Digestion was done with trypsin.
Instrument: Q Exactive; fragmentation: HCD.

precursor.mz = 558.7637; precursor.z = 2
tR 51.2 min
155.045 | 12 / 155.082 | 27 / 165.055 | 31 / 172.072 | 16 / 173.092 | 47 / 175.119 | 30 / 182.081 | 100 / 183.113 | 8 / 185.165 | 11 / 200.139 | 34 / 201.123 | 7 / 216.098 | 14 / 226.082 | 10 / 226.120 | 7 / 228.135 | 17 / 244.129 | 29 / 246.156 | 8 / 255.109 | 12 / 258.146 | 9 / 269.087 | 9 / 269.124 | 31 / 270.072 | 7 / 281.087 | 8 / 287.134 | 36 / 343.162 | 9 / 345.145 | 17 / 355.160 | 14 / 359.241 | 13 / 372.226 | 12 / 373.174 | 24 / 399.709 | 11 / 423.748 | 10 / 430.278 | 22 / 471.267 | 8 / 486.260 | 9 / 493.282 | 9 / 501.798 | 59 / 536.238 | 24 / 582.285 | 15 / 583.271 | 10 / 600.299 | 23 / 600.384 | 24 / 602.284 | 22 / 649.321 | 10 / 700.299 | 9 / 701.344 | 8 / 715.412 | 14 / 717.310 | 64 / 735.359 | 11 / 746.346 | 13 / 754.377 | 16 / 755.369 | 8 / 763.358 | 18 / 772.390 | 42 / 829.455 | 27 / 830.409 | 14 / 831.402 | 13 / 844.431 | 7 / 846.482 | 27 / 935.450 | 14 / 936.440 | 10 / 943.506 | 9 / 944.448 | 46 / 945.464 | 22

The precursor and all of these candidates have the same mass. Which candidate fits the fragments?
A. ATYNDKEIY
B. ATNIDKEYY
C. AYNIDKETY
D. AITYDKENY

Option B. Count of matched b and y ions: 4 for A, 9 for B, 2 for C and 2 for D.

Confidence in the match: 99%
Peak identities:
182.081	y1
717.310	y5
173.092	b2
944.448	y7
772.390	b7
287.134	b3
269.124	b3-H2O
155.082	b2-H2O
373.174	int. DKE
536.238	int. DKEY
602.284	y4
345.145	y2
754.377	b7-H2O
935.450	b8
355.160	int. DKE-H2O
343.162	int. NID
486.260	int. IDKE
755.369	b7-NH3